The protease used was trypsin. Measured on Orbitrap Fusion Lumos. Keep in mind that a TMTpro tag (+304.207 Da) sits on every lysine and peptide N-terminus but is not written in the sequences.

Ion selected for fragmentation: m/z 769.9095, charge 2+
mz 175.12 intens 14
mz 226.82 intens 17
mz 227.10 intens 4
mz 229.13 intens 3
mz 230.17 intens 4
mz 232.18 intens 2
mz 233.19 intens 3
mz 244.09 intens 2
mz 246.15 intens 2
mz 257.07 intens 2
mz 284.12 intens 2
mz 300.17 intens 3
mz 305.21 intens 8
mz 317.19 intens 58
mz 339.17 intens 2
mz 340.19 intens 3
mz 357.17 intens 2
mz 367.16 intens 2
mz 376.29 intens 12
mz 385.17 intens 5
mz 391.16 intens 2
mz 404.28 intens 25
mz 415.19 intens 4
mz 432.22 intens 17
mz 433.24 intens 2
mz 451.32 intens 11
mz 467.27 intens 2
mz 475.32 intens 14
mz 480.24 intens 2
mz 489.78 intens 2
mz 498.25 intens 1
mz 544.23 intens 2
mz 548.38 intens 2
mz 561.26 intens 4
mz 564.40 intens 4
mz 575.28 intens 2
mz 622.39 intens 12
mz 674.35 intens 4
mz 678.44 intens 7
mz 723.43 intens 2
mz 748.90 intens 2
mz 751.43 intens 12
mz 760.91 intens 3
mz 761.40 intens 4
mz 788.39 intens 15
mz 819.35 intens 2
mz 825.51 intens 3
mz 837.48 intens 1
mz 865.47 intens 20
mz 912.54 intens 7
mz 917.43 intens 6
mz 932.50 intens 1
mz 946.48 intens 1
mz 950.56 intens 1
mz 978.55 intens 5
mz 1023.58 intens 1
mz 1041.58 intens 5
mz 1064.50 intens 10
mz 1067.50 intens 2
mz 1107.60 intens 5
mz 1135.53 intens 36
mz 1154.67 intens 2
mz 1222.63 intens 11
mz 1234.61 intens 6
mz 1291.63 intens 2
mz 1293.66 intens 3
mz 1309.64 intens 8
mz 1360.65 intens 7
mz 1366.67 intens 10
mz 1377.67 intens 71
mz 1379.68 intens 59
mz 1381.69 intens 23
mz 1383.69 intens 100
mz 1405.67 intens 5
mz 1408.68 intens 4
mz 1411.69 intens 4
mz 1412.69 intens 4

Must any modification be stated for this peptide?
None.

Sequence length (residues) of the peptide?
The peptide is 11 residues long.

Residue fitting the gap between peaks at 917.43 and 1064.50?
Measured gap 147.07 versus residue mass 147.07: a match to phenylalanine (F).

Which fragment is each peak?
y_1 (175.12) | y_2 (246.15) | y_3 (317.19) | y_4 (432.22) | y_5 (561.26) | y_6 (674.35) | y_7 (788.39) | y_8 (917.43) | y_9 (1064.50) | y_10 (1135.53) | b_1 (404.28) | b_2 (475.32) | b_3 (622.39) | b_4 (751.43) | b_5 (865.47) | b_6 (978.55) | b_7 (1107.60) | b_8 (1222.63) | b_9 (1293.66) | y_2-NH3 (229.13) | y_3-NH3 (300.17) | y_4-NH3 (415.19) | y_5-NH3 (544.23) | a_1 (376.29) | a_4 (723.43) | a_5 (837.48) | a_6 (950.56) | prec-H2O^2 (760.91) | prec-NH3^2 (761.40) | int. EN (244.09) | int. ENI-H2O (339.17) | int. ENI (357.17) | int. FEN (391.16) | cleaved tag (305.21)

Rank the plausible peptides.
VAFENIEDAAR, 99%

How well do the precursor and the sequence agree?
Computed m/z 769.9103, giving -1.1 ppm error.

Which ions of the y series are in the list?
y1, y2, y3, y4, y5, y6, y7, y8, y9 and y10.

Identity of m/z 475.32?
It is b_2 at m/z 475.32: the first 2 residues (VA), charge 1+.